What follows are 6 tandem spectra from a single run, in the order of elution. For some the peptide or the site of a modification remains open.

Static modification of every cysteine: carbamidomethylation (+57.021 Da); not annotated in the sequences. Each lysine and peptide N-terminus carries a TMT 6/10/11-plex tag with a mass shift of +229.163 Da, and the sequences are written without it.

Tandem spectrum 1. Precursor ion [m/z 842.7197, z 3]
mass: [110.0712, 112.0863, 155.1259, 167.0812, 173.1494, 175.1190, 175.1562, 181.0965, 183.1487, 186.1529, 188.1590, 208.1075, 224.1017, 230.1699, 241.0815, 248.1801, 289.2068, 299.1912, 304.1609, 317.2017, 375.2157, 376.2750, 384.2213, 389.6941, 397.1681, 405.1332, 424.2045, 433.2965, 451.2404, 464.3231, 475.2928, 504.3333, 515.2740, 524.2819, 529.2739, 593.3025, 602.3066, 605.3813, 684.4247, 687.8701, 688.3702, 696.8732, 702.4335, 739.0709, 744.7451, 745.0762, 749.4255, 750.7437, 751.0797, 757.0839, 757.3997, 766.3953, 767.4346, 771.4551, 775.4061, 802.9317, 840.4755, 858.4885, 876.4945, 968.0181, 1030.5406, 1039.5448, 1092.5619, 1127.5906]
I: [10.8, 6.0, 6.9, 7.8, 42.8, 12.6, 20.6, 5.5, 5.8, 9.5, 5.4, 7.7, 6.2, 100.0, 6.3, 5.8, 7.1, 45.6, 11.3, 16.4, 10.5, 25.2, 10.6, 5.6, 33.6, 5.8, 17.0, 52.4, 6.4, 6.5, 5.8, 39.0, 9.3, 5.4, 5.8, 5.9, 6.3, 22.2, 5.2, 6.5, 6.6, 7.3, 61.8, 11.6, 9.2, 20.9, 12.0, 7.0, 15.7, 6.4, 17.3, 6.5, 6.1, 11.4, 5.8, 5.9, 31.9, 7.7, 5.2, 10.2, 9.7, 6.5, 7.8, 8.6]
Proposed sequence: S[+79.9663]PQRS[+79.9663]PLQSAESS[+79.9663]PTAGK
Certainty: 0.65
Next best: S[+79.9663]PQRS[+79.9663]PLQS[+79.9663]AESSPTAGK, 0.20; S[+79.9663]PQRSPLQS[+79.9663]AESS[+79.9663]PTAGK, 0.05
Protein match: Testis-expressed protein 2 (TEX2, Q8IWB9)
Residues: 790-807
Marked peaks for the leading candidate: {"y1": 376.2750, "y2": 433.2965, "y3": 504.3333, "y4": 605.3813, "y5": 702.4335, "b1": 397.1681, "b4²⁺": 389.6941, "y5-H2O": 684.4247, "y6-H3PO4": 771.4551, "y7-H3PO4": 858.4885, "b5-H3PO4²⁺": 424.2045, "b7-H3PO4²⁺": 529.2739, "b8-H3PO4²⁺": 593.3025, "imm(R-NH3)": 112.0863, "whole tag": 230.1699}

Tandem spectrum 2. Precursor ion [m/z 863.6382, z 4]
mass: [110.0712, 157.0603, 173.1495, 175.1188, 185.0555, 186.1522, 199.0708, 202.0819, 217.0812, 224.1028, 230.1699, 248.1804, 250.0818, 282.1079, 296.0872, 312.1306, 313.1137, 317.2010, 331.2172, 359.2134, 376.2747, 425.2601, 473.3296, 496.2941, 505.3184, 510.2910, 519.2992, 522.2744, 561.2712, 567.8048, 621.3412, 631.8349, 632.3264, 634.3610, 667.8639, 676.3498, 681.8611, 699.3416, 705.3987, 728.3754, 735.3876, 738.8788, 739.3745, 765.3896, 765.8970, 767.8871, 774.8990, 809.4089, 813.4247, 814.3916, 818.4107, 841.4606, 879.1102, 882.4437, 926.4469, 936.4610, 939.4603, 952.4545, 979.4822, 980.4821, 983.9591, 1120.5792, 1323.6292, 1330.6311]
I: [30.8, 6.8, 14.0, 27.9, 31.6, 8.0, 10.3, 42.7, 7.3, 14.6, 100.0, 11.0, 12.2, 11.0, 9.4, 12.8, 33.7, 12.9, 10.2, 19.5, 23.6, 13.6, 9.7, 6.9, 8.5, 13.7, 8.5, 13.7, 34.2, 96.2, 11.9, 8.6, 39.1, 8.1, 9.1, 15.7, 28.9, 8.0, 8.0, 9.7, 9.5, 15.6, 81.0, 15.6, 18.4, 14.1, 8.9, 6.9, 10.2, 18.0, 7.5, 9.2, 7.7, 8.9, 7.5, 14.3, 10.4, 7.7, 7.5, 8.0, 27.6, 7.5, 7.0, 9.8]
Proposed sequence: EYVNS[+79.9663]TSEESHDEDEIRPVQQQDLHR selected as M+2
Certainty: 0.45
Next best: EYVNST[+79.9663]SEESHDEDEIRPVQQQDLHR selected as M+2, 0.15; EYVNSTS[+79.9663]EESHDEDEIRPVQQQDLHR selected as M+2, 0.15; EYVNSTSEES[+79.9663]HDEDEIRPVQQQDLHR selected as M+2, 0.10
Protein match: Outer mitochondrial transmembrane helix translocase (ATAD1, Q8NBU5)
Residues: 313-338
Marked peaks for the leading candidate: {"y1": 175.1188, "y3": 425.2601, "y9": 1120.5792, "y15²⁺": 939.4603, "b1": 359.2134, "b2": 522.2744, "b3": 621.3412, "b4": 735.3876, "a1": 331.2172, "imm(H)": 110.0712, "whole tag": 230.1699}

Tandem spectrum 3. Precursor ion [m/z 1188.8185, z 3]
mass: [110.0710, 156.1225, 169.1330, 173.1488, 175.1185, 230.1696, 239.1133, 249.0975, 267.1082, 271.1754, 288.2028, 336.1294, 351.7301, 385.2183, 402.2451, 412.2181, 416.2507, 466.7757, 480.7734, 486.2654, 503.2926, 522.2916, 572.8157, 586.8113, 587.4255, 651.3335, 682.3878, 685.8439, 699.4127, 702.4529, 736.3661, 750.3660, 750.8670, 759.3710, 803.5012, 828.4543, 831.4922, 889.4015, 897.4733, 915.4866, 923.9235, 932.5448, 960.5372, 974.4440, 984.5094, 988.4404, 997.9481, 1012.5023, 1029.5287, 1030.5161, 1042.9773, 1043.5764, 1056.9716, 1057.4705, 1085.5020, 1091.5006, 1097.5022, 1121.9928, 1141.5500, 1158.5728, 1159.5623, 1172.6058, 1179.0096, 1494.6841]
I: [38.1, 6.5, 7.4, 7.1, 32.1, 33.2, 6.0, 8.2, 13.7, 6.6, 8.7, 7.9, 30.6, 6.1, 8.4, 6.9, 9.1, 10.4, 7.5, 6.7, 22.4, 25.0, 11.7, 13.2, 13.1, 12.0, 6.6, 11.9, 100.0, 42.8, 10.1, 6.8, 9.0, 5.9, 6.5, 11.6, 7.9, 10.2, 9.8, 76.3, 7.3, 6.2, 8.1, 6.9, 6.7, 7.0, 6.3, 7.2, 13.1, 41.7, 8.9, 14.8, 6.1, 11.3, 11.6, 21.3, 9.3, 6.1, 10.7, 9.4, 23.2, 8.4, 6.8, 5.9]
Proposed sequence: KDEET[+79.9663]EESEY[+79.9663]DS[+79.9663]EHENSEPVTNIR
Certainty: 0.80
Next best: KDEET[+79.9663]EES[+79.9663]EY[+79.9663]DSEHENSEPVTNIR, 0.15
Protein match: Pericentriolar material 1 protein (PCM1, Q15154)
Residues: 526-549
Marked peaks for the leading candidate: {"y1": 175.1185, "y2": 288.2028, "y3": 402.2451, "y4": 503.2926, "y6": 699.4127, "y7": 828.4543, "y8": 915.4866, "y9": 1029.5287, "y10": 1158.5728, "b1": 587.4255, "b2": 702.4529, "b2²⁺": 351.7301, "b3": 831.4922, "b3²⁺": 416.2507, "b4": 960.5372, "b4²⁺": 480.7734, "b5": 1141.5500, "y2-NH3": 271.1754, "y3-NH3": 385.2183, "y4-NH3": 486.2654, "y6-NH3": 682.3878, "y8-H2O": 897.4733, "y9-NH3": 1012.5023, "b5-H3PO4": 1043.5764, "b5-H3PO4²⁺": 522.2916, "b6-H3PO4": 1172.6058, "b6-H3PO4²⁺": 586.8113, "b7-H3PO4²⁺": 651.3335, "b9-H3PO4²⁺": 759.3710, "a3": 803.5012, "a4": 932.5448, "internal EH-CO": 239.1133, "internal EH-H2O": 249.0975, "internal EH": 267.1082, "internal PVTN": 412.2181, "imm(H)": 110.0710, "whole tag": 230.1696}

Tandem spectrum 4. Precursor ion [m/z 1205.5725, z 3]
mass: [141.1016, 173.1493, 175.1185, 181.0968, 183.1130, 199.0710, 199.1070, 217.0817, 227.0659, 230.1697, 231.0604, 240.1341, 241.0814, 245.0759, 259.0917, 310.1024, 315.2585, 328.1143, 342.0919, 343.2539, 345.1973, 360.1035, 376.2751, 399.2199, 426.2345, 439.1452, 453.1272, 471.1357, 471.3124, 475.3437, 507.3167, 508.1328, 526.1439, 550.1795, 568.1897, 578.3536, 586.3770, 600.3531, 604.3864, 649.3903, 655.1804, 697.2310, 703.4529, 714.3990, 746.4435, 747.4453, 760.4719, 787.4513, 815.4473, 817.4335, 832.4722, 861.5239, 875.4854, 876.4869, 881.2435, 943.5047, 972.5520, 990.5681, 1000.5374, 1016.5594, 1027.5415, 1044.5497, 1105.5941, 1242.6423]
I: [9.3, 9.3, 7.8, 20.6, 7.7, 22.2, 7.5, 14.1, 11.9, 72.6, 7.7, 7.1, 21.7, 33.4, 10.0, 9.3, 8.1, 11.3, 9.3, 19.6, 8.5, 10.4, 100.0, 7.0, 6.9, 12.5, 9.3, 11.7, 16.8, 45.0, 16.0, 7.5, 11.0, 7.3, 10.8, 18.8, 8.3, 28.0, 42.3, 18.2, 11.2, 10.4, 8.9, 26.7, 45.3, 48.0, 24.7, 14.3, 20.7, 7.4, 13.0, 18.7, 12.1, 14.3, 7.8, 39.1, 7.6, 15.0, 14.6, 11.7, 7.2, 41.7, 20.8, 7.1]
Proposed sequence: IQENTQTPTVQEES[+79.9663]EEEEVDETGVEVK
Certainty: 0.80
Next best: IQENTQTPT[+79.9663]VQEESEEEEVDETGVEVK, 0.15
Marked peaks for the leading candidate: {"y1": 376.2751, "y2": 475.3437, "y3": 604.3864, "y4": 703.4529, "y5": 760.4719, "y6": 861.5239, "y7": 990.5681, "y8": 1105.5941, "b1": 343.2539, "b2": 471.3124, "b3": 600.3531, "b4": 714.3990, "b5": 815.4473, "b6": 943.5047, "b7": 1044.5497, "b9": 1242.6423, "y3-H2O": 586.3770, "y7-H2O": 972.5520, "a1": 315.2585, "a5": 787.4513, "a7": 1016.5594, "internal TP-H2O": 181.0968, "internal TP": 199.1070, "internal DE-CO": 217.0817, "internal DE-H2O": 227.0659, "internal EE-H2O": 241.0814, "internal DE": 245.0759, "internal EE": 259.0917, "internal PTVQ": 426.2345, "whole tag": 230.1697}

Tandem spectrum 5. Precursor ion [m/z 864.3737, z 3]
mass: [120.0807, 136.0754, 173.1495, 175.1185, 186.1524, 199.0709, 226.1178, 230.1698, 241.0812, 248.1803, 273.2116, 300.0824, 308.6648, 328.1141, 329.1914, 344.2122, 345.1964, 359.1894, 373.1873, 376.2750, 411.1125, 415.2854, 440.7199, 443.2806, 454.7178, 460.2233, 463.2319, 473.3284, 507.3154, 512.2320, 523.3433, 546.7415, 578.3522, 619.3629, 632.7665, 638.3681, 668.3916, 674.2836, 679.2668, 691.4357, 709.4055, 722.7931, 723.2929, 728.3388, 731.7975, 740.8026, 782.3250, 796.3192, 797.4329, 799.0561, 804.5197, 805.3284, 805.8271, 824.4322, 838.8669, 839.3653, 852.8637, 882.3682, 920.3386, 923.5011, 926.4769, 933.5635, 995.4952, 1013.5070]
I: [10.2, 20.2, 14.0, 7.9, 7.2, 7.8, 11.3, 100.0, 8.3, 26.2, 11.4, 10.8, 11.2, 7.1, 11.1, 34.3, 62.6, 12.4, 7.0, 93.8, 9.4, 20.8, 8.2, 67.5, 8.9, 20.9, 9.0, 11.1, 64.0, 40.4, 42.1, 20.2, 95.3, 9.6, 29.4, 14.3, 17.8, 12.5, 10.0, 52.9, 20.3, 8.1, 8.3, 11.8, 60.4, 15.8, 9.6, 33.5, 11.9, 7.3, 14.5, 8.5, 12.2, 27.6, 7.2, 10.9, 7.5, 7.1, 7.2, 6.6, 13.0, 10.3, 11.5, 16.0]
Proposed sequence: N[+0.9840]DREY[+79.9663]DSGDT[+79.9663]DEIIAMK
Certainty: 0.90
Cleavages seen: 10 of 16
Protein match: Nucleolar protein 8 (NOL8, Q76FK4)
Residues: 372-388
Marked peaks: {"y1": 376.2750, "y2": 507.3154, "y3": 578.3522, "y4": 691.4357, "y5": 804.5197, "y6": 933.5635, "b1": 345.1964, "b2": 460.2233, "b3²⁺": 308.6648, "b4²⁺": 373.1873, "b4-NH3": 728.3388, "imm(Y)": 136.0754, "whole tag": 230.1698}

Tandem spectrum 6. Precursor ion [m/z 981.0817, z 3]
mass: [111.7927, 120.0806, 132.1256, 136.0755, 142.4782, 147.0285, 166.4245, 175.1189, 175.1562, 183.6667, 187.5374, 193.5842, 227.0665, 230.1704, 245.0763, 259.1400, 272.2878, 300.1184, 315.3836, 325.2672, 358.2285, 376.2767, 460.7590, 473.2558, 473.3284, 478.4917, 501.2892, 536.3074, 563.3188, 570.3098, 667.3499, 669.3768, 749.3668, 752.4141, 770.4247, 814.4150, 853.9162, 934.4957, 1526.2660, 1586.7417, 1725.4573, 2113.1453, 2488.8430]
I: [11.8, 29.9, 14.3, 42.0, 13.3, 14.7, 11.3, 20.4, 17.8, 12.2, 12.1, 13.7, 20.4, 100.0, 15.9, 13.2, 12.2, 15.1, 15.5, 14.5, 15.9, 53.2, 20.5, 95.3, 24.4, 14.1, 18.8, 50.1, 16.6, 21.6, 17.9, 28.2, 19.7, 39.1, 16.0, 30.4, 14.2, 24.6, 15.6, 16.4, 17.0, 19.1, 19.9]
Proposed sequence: QDPVTY[+79.9663]IS[+79.9663]ETDEEDDFMCK selected as M+1
Certainty: 0.50
Next best: QDPVTY[+79.9663]ISET[+79.9663]DEEDDFMCK selected as M+1, 0.30; QDPVTYIS[+79.9663]ET[+79.9663]DEEDDFMCK selected as M+1, 0.10
Protein match: Replication factor C subunit 1 (RFC1, P35251)
Residues: 101-119
Marked peaks for the leading candidate: {"y1": 376.2767, "y2": 536.3074, "y3": 667.3499, "y4": 814.4150, "b1": 358.2285, "b2": 473.2558, "b3": 570.3098, "b4": 669.3768, "b5": 770.4247, "b5-H2O": 752.4141, "internal DE-H2O": 227.0665, "internal DE": 245.0763, "imm(F)": 120.0806, "imm(Y)": 136.0755, "whole tag": 230.1704}

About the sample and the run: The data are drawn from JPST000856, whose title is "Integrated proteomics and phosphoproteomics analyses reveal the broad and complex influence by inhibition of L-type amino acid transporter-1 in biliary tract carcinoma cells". Origin (species): Homo sapiens. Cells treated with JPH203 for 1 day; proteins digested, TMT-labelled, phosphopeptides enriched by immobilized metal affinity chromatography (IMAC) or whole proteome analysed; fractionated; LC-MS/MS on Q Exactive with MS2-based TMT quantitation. Sample details: strain: KKU-055; material: biliary tract cancer cells; extract: IMAC phosphopeptide enrichment. Proteolysis was carried out with trypsin. Acquisition was done on Q Exactive.